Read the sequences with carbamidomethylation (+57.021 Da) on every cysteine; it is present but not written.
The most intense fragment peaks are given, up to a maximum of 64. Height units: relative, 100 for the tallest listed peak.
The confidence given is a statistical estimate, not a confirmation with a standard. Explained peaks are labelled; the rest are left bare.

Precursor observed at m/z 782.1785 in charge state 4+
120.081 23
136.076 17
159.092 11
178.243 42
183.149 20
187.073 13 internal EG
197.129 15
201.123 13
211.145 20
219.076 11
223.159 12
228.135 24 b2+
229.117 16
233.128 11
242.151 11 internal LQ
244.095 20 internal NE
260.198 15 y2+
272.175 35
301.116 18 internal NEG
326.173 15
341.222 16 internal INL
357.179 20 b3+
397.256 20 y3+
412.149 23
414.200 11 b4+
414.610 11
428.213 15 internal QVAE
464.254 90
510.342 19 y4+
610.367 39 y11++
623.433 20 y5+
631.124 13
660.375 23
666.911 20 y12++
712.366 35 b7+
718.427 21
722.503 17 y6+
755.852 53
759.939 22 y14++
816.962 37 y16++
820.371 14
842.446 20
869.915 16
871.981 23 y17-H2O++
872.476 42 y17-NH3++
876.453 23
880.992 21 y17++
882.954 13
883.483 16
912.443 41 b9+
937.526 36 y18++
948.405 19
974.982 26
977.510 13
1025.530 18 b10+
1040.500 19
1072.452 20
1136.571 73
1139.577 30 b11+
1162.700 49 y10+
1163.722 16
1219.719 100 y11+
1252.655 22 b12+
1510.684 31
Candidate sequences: {"INEGAQVAEINLLQGGGEIGPNTQVILHLK": 0.99}
Molecular formula: C137H229N39O44
Calculated mass: 3124.6881 Da
Intensity explained: 49%
Species: Caenorhabditis elegans
Neutral mass: 3124.685 Da
Residues the ladder does not order: I1-N2, A5-V7, A8-E9, G17-E18, P21-Q24, L29-K30
Apparently also in the isolation window: WIDTQVVFAM[+15.9949]PYDTPVPGYK, 3+, precursor 781.72. Ions: y4+ at 464.254; y6+ at 660.375; b7+ at 842.446; y8+ at 876.453; y10+ at 1136.571

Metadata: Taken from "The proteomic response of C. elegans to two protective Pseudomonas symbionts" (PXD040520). The sample was taken from Caenorhabditis elegans. Recorded for this sample: material: whole body; genotype: wild type; treatment: Pseudomonas lurida MYb11; time: 12 h post L4 (young adult); medium: peptone-free medium plates. Digest: trypsin. Instrument = Orbitrap Fusion Lumos; fragmentation = HCD.